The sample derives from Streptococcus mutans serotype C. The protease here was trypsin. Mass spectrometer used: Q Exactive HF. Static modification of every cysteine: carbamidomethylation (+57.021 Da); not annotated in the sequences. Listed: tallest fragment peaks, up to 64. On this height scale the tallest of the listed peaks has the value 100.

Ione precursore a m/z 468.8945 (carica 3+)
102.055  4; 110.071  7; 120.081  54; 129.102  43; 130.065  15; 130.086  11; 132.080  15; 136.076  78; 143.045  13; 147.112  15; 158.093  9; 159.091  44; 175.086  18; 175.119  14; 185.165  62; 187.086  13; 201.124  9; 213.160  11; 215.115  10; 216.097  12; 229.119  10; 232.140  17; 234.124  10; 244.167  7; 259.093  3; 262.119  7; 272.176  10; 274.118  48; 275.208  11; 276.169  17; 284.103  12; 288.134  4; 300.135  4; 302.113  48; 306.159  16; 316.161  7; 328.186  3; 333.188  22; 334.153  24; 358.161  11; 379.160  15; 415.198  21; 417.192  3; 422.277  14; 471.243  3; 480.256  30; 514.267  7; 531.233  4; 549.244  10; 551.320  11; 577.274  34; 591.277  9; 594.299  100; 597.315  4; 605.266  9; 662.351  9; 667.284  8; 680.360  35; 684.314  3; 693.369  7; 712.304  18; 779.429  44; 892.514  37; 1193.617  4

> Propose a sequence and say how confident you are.
1. FWTNYVNFTGR	confident, 99%

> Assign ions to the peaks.
120.081 imm F, 136.076 imm Y, 158.093 y1-NH3, 159.091 imm W, 175.119 y1, 215.115 y2-NH3, 216.097 internal TN, 232.140 y2, 234.124 internal NF-CO, 262.119 internal NF, 288.134 internal WT, 306.159 a2, 316.161 y3-NH3, 333.188 y3, 334.153 b2, 379.160 internal TNY, 417.192 b3-H2O, 480.256 y4, 531.233 b4-H2O, 549.244 b4, 577.274 y5-NH3, 594.299 y5, 684.314 a5, 693.369 y6, 712.304 b5
Further peaks fit a co-eluting peptide: VIDWLVEEFKK, 3+, precursor 469.26. Ions: 147.112 y1, 213.160 b2, 275.208 y2, 328.186 b3, 422.277 y3, 514.267 b4, 551.320 y4, 680.360 y5, 779.429 y6, 892.514 y7, 1193.617 y9